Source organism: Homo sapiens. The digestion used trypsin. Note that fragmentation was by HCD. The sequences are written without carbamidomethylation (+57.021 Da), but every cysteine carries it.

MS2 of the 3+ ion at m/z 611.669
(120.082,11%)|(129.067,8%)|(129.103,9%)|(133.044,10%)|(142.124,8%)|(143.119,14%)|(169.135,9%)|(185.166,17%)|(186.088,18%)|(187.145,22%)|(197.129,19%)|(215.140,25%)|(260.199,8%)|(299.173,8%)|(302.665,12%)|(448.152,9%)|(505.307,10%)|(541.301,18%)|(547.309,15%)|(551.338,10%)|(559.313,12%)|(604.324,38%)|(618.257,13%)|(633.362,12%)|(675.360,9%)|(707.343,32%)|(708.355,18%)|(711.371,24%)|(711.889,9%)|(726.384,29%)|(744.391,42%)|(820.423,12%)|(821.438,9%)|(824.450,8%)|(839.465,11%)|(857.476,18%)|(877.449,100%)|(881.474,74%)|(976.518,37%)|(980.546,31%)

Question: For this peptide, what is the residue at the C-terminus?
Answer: It is lysine (K).

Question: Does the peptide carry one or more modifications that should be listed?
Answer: No.

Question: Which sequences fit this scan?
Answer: {"LTASSVGQIVGLCSAEIK": 0.99}

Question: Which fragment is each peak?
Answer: 129.103 = y1-H2O; 133.044 = imm. C(cam); 186.088 = int GQ; 187.145 = a2; 197.129 = b2-H2O; 215.140 = b2; 260.199 = y2; 299.173 = int GQI; 448.152 = int CSAE; 541.301 = b6-H2O; 547.309 = y5; 559.313 = b6; 707.343 = y6; 726.384 = b8-H2O; 744.391 = b8; 820.423 = y7; 839.465 = b9-H2O; 857.476 = b9; 877.449 = y8; 976.518 = y9